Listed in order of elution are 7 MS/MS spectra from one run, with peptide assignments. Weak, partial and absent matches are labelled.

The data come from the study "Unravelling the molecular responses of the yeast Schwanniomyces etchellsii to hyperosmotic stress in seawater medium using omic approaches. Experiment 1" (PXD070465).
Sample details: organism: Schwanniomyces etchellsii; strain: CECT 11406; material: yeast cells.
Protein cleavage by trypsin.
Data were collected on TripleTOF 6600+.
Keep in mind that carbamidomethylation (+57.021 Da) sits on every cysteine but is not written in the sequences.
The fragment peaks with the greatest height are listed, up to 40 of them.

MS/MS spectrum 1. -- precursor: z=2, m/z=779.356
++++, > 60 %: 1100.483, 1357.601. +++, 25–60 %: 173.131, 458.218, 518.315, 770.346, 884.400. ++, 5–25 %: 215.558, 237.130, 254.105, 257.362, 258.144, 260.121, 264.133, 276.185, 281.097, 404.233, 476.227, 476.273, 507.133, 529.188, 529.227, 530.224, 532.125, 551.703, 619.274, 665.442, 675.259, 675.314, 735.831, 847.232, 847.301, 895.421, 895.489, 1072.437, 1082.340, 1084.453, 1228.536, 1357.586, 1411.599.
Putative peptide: SIGAESENEEEVHK (fairly confident)
Monoisotopic mass: 1556.6954 Da; Bonds covered: 6 of 13; Residues whose order the peaks leave open: A4-E5, S6-E7, N8-H13
Ions assigned: 173.131 -> a2 | 258.144 -> b3 | 458.218 -> b5 | 735.831 -> y13++ | 770.346 -> precursor-H2O++ | 884.400 -> y7 | 1100.483 -> y9 | 1357.586 -> y12 | 1411.599 -> b13

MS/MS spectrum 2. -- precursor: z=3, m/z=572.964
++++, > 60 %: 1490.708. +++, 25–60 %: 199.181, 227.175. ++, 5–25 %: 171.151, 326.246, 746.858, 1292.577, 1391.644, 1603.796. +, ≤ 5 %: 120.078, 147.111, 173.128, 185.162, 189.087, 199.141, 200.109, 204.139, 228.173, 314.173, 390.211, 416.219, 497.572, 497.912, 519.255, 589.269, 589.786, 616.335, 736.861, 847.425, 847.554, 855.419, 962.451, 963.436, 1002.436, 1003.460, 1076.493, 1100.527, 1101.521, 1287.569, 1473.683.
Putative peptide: IIVVDTNDAKEEWGK (confident)
Monoisotopic mass: 1715.8730 Da; Bonds covered: 11 of 14; Residues whose order the peaks leave open: A9-E11, W13-G14
Ions assigned: 147.111 -> y1 | 199.181 -> a2 | 227.175 -> b2 | 314.173 -> internal VVD | 326.246 -> b3 | 390.211 -> y3 | 497.572 -> y13+++ | 519.255 -> y4 | 589.269 -> y10++ | 736.861 -> y13-H2O++ | 847.425 -> y7 | 962.451 -> y8 | 1076.493 -> y9 | 1292.577 -> y11 | 1391.644 -> y12 | 1473.683 -> y13-NH3 | 1490.708 -> y13 | 1603.796 -> y14

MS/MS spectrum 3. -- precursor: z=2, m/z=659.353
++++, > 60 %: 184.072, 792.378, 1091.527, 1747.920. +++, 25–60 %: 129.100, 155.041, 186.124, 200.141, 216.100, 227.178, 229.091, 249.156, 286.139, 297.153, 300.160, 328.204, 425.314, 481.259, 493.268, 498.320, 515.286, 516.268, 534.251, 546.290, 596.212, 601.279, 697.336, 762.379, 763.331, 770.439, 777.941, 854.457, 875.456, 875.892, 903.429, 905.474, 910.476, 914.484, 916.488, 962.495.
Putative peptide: LLEGLLSDTSNR (fairly confident)
Monoisotopic mass: 1316.6936 Da; Bonds covered: 4 of 11; Residues whose order the peaks leave open: L6-R12
Ions assigned: 227.178 -> b2 | 792.378 -> y7 | 905.474 -> y8 | 962.495 -> y9 | 1091.527 -> y10

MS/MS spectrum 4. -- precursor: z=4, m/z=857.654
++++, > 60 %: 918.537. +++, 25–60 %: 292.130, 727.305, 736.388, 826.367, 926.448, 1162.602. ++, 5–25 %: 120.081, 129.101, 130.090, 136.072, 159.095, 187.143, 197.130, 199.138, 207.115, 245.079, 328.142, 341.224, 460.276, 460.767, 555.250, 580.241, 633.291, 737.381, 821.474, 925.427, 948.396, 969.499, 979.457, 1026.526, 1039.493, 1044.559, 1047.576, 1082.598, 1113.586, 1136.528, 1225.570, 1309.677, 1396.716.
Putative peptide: HFEPSEVVNSEGNNLSYQSFDEPFTIAELK (fairly confident)
Monoisotopic mass: 3426.5892 Da; Bonds covered: 11 of 29; Residues whose order the peaks leave open: H1-E6, S10-Q18, F24-I26, A27-K30
Ions assigned: 120.081 -> F immonium | 129.101 -> y1-H2O | 245.079 -> internal DE | 292.130 -> internal YQ | 460.276 -> y4 | 555.250 -> b10-NH3++ | 580.241 -> b5-H2O | 727.305 -> b6 | 821.474 -> y7 | 826.367 -> b7 | 918.537 -> y8 | 925.427 -> b8 | 1039.493 -> b9 | 1047.576 -> y9 | 1162.602 -> y10 | 1309.677 -> y11 | 1396.716 -> y12

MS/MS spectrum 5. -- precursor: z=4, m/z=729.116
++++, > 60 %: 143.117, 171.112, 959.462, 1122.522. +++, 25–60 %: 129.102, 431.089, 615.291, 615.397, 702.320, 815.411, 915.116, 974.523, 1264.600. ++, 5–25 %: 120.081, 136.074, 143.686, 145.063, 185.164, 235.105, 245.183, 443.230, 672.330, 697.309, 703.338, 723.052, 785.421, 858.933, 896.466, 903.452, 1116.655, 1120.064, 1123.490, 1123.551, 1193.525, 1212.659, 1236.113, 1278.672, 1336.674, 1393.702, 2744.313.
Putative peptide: AVGSQSFASYAKPLIEAAYGSLSSEHSR (fairly confident)
Monoisotopic mass: 2912.4305 Da; Bonds covered: 10 of 27; Residues whose order the peaks leave open: A1-V2, G3-Q5, S6-K12, P13-I15, G20-S21, S24-R28
Ions assigned: 120.081 -> F immonium | 136.074 -> Y immonium | 143.117 -> a2 | 171.112 -> b2 | 443.230 -> b5 | 615.291 -> y5 | 697.309 -> y13++ | 702.320 -> y6 | 815.411 -> y7 | 858.933 -> y16++ | 896.466 -> b18++ | 915.116 -> y26+++ | 959.462 -> y9 | 1122.522 -> y10 | 1236.113 -> y23++ | 1264.600 -> y12

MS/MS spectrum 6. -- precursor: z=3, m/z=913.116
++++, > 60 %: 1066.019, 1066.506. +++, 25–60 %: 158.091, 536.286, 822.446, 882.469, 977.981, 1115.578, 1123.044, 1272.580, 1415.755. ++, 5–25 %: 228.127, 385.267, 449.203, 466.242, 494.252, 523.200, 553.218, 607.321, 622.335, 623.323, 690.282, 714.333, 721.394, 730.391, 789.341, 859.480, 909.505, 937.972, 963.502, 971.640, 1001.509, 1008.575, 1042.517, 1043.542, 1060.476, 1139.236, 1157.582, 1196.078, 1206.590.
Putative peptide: AAGFFLPLSGGIDSCATAVIVHSMCR (tentative)
Ions assigned: 158.091 -> y1-NH3 | 553.218 -> y4 | 607.321 -> b6 | 690.282 -> y5 | 789.341 -> y6 | 1001.509 -> y8 | 1066.019 -> y20++ | 1196.078 -> y22++

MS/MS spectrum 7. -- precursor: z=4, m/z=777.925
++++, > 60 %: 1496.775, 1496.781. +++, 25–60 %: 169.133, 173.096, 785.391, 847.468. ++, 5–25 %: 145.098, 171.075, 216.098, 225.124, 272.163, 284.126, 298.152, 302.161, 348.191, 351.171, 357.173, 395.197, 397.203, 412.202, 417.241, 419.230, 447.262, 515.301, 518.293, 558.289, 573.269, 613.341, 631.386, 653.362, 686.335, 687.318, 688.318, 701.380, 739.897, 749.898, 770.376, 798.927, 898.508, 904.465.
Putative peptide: TAVFVLSTLQQLDPVPGEITTLVICHTR (fairly confident)
Monoisotopic mass: 3107.6689 Da; Bonds covered: 8 of 27; Residues whose order the peaks leave open: T1-V3, S7-L12, D13-V15, P16-T21, L22-V23, I24-R28
Ions assigned: 145.098 -> a2 | 272.163 -> b3 | 284.126 -> internal PGE | 419.230 -> b4 | 447.262 -> internal FVLS | 518.293 -> b5 | 631.386 -> b6 | 686.335 -> y5 | 739.897 -> y13-H2O++ | 898.508 -> y7 | 904.465 -> y16++ | 1496.781 -> y13